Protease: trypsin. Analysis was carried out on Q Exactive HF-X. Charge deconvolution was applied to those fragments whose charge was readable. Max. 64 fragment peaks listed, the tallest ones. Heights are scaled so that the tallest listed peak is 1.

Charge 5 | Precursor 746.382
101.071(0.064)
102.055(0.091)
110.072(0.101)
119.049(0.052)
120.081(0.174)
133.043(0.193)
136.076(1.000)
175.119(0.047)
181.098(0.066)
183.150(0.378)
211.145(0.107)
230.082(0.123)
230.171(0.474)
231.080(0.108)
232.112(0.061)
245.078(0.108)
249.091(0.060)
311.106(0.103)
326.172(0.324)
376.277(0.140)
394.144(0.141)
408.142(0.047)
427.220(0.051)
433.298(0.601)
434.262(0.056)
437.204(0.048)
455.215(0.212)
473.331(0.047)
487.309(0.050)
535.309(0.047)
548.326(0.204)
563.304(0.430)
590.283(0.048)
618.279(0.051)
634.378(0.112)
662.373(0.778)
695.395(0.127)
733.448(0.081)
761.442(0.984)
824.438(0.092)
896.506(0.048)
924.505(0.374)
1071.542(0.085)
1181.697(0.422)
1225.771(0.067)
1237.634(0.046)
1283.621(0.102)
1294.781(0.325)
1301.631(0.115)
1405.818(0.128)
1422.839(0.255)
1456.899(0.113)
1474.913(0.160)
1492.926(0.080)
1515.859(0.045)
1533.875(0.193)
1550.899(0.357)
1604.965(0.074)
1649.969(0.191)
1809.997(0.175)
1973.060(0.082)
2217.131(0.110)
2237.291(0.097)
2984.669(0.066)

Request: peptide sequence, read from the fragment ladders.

The precursor appears at m/z 746.382 with charge 5+; its neutral mass is 3726.874 Da.

Start at 19.018 (water plus a proton) and follow the y series from the C-terminus:
y1 376.277: +357.259 = K(+229.16)
y2 433.298: +57.021 = G
y3 548.326: +115.028 = D
y4 695.395: +147.069 = F
y5 824.438: +129.043 = E
y6 1181.697: +357.259 = K(+229.16)
y7 1294.781: +113.084 = L/I
y8 1422.839: +128.058 = Q
y9 1550.899: +128.060 = Q
y10 1649.969: +99.070 = V
y11 1809.997: +160.028 = C(+57.02)
y12 1973.060: +163.063 = Y
y14 2217.131: +244.071 = possibly D + E, or M(+15.99) + P (order not shown)
What remains between the final y ion and the whole peptide (MH+)? 1510.75 = residues not identified by this step

Reading the b ions from the N-terminus, with a proton (1.007) as the start:
b2 434.262: +433.255 = possibly F + G, after taking off the terminal +229.16 (order not shown)
b3 563.304: +129.042 = E
b4 662.373: +99.069 = V
b5 761.442: +99.069 = V
b6 924.505: +163.063 = Y
b7 1071.542: +147.037 = M(+15.99)
b9 1301.631: +230.089 = possibly E + T, or M + V (order not shown)

b 1301.631 plus y 2217.131 differs from the neutral mass plus two protons by 210.13 = possibly L/I + P (order not shown)

The steps fix {433.255}EVVYM[+15.9949]{230.089}{210.13}{244.071}YC[+57.0215]VQQLK[+229.1629]EFDGK[+229.1629], where a mass stands for residues that they leave open. L is written for L/I.

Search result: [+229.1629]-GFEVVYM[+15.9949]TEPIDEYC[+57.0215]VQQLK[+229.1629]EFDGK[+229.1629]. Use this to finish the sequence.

Gap 433.255 -> [+229.1629]-GF (433.253)
Gap 230.089 -> TE (230.090)
Gap 210.13 -> PI (210.137)
Gap 244.071 -> DE (244.070)
Calculated mass 3726.877 Da; observed 3726.874 Da.

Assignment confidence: secure, 99%
Ion assignments: 136.076: immonium Y, 761.442: b5, 662.373: b4, 433.298: y2, 230.171: cleaved tag, 563.304: b3, 1181.697: y6, 183.150: int. PI-CO, 924.505: b6, 1550.899: y9, 1294.781: y7, 326.172: int. PID, 1422.839: y8, 455.215: int. EPID, 548.326: y3, 1533.875: y9-NH3, 133.043: immonium C(cam), 1649.969: y10, 1809.997: y11, 120.081: immonium F, 376.277: y1, 1405.818: y8-NH3, 695.395: y4, 1301.631: b9, 634.378: a4, 2217.131: y14, 231.080: int. M[+15.9949]T-H2O, 245.078: int. DE, 211.145: int. PI, 311.106: int. YM[+15.9949], 1283.621: b9-H2O, 824.438: y5, 102.055: immonium E, 1071.542: b7, 1973.060: y12, 733.448: a5, 101.071: immonium Q, 249.091: int. M[+15.9949]T, 434.262: b2, 618.279: int. PIDEY, 487.309: int. K[+229.1629]E, 896.506: y11-H2O^2, 408.142: int. DEY, 535.309: a3, 1237.634: b9-CH4SO